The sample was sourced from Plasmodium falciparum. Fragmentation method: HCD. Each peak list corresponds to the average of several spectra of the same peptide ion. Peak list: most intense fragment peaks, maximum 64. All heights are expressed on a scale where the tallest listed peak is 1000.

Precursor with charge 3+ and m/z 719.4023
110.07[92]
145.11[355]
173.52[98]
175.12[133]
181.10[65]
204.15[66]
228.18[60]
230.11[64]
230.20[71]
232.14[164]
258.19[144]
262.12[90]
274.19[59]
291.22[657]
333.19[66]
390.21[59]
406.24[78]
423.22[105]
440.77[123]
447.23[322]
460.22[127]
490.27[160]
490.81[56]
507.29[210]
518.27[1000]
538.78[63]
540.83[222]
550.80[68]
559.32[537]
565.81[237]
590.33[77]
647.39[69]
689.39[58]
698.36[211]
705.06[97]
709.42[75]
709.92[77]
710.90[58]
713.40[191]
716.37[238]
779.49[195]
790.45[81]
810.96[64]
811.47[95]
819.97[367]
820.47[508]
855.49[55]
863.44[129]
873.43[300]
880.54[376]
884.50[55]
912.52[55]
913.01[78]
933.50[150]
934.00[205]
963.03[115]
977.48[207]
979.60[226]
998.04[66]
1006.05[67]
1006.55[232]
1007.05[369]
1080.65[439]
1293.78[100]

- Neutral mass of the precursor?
  The m/z less the proton mass (1.00728), all multiplied by 3, is 2155.185 Da.

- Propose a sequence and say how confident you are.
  {"[iTRAQ4plex]-STGGAPTFNVTVTK[iTRAQ4plex]TDK[iTRAQ4plex]": 0.99}

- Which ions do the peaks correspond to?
  291.22: y1
406.24: y2
507.29: y3
779.49: y4
880.54: y5
440.77: y5(2+)
979.60: y6
1080.65: y7
540.83: y7(2+)
1293.78: y9
647.39: y9(2+)
819.97: y12(2+)
855.49: y13(2+)
912.52: y15(2+)
963.03: y16(2+)
232.14: b1
333.19: b2
390.21: b3
447.23: b4
518.27: b5
716.37: b7
863.44: b8
977.48: b9
933.50: b16(2+)
274.19: y1-NH3
810.96: y12-H2O(2+)
698.36: b7-H2O
204.15: a1
490.27: a5
713.40: prec-H2O(3+)
262.12: int. FN
460.22: int. PTFN
590.33: int. TK[iTRAQ4plex]TD
145.11: cleaved tag
811.47: y12-H2O(2+) 13C
820.47: y12(2+) 13C
913.01: y15(2+) 13C
934.00: b16(2+) 13C

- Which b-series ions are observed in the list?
  b1, b2, b3, b4, b5, b7, b8, b9 and b16.

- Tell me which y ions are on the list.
  y1, y2, y3, y4, y5, y6, y7, y9, y12, y13, y15 and y16.